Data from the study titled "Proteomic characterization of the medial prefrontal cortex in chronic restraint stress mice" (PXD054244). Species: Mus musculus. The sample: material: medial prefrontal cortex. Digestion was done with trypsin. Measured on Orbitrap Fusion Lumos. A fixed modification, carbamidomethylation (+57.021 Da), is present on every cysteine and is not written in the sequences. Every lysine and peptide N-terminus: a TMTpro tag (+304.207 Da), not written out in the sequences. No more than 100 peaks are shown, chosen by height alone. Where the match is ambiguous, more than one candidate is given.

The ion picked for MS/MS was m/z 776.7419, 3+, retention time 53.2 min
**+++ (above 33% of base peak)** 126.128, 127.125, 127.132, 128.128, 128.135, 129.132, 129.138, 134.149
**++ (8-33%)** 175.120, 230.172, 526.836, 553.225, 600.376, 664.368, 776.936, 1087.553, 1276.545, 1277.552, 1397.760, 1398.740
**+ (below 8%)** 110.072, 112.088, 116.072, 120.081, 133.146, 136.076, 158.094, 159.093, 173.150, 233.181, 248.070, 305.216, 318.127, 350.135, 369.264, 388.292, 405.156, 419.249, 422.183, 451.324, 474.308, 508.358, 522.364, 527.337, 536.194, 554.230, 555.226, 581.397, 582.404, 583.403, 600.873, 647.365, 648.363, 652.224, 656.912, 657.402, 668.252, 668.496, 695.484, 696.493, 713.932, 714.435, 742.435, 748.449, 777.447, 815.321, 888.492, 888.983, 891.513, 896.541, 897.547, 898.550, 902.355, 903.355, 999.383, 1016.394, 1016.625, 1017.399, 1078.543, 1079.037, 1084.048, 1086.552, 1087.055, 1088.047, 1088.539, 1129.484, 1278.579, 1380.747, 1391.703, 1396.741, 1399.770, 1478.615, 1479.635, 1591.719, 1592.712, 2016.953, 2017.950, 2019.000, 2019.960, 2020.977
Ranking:
1) KISDFLNSFDMSCR [very high]
Modified residues: only the fixed ones
Monoisotopic mass: 2327.1899 Da
Explained intensity: 82%
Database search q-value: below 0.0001
Peak identities: imm R-NH3 at 112.088 | imm F at 120.081 | reporter at 126.128 | reporter at 127.125 | reporter at 127.132 | reporter at 128.128 | reporter at 128.135 | reporter at 129.132 | reporter at 129.138 | reporter at 133.146 | reporter at 134.149 | y1-NH3 at 158.094 | y1 at 175.120 | internal-SC at 248.070 | whole tag at 305.216 | y2-NH3 at 318.127 | internal-SDF at 350.135 | b1^2 at 369.264 | y3-NH3 at 405.156 | y3 at 422.183 | b4^2 at 526.836 | b4^2 iso1 at 527.337 | y4-NH3 at 536.194 | y4 at 553.225 | y4 iso1 at 554.230 | b5^2 at 600.376 | b5^2 iso1 at 600.873 | b6^2 at 656.912 | y5 at 668.252 | b7^2 at 713.932 | b7^2 iso1 at 714.435 | b8-H2O^2 at 748.449 | y6 at 815.321 | b10^2 at 888.492 | y7 at 902.355 | y7 iso1 at 903.355 | y8-NH3 at 999.383 | y8 at 1016.394 | y8 iso1 at 1017.399 | y9 at 1129.484 | y10 at 1276.545 | y10 iso1 at 1277.552 | y12 at 1478.615